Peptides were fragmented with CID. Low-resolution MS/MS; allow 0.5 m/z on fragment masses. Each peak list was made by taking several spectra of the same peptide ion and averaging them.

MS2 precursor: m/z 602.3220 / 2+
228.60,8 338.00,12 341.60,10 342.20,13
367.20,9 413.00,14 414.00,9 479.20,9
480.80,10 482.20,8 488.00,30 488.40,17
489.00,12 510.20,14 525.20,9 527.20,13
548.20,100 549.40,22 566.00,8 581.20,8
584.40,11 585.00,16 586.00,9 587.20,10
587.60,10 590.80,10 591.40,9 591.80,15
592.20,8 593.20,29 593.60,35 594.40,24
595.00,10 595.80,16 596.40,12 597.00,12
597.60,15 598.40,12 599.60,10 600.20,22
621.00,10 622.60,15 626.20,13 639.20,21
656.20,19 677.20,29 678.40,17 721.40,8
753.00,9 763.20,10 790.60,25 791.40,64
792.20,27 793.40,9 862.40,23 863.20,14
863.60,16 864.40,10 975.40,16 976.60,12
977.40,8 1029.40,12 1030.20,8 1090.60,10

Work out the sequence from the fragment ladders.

The precursor, m/z 602.3220 with charge state 2+, has neutral mass 1202.629 Da.

Reading from the C-terminal end, the y series starts at water plus a proton (19.018):
y2 338.00: +318.98 = a gap that may be R + Y (this step gives no order)
y4 548.20: +210.20 = a gap that may be L/I + P (this step gives no order)
y5 677.20: +129.00 = E
y6 791.40: +114.20 = N
y7 862.40: +71.00 = A
y8 975.40: +113.00 = L/I
y9 1090.60: +115.20 = D
What is left from the last y ion to MH+: 113.04 = L/I

b series (read from the N-terminus; start 1.007, a proton):
b? 342.20: +341.19 = a stretch that the mass alone does not identify
b? 413.00: +70.80 = A
b? 527.20: +114.20 = N
b? 656.20: +129.00 = E
b? 1029.40: +373.20 = a stretch that the mass alone does not identify
What remains between the final b ion and the whole peptide (MH+, less water)? 156.23 = R

The complement of y 338.00 lies 162.76 from b 1029.40: Y

What the steps support is LDLANE<gap 210.20>YR; they leave the rest open. L stands for leucine or isoleucine, which have the same mass.

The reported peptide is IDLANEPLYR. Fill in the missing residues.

210.20 = PL (calculated 210.137)
The whole peptide comes to 1202.630 Da, against 1202.629 measured.

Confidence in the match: near certain, 99%
Peak identities:
338.00: y2
342.20: b3
413.00: b4
488.00: y8^2
510.20: b5-NH3
527.20: b5
548.20: y4
593.60: p-H2O^2
639.20: b6-NH3
656.20: b6
677.20: y5
791.40: y6
862.40: y7
975.40: y8
976.60: y8 isotope
1029.40: b9
1090.60: y9